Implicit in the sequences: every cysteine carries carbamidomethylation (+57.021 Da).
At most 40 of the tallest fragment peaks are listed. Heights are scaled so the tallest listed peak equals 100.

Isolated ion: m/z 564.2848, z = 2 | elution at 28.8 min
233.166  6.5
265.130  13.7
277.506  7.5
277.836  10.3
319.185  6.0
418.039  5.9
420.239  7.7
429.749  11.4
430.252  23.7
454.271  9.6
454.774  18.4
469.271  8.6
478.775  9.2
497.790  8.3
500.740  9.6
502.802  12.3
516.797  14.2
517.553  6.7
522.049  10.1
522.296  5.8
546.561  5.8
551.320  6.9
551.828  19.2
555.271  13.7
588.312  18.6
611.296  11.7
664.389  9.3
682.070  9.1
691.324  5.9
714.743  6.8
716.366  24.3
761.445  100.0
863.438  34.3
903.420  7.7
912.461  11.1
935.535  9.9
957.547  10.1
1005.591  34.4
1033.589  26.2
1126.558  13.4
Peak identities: 588.312 -> y5, 716.366 -> y6, 863.438 -> y7, 265.130 -> b2, 611.296 -> b5
Leading candidate: [+27.9949]-HVFQAEVNR (prob. 0.65)
Measured neutral mass: 1126.555 Da

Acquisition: Proteolytic enzyme: trypsin. These spectra were measured on timsTOF Pro.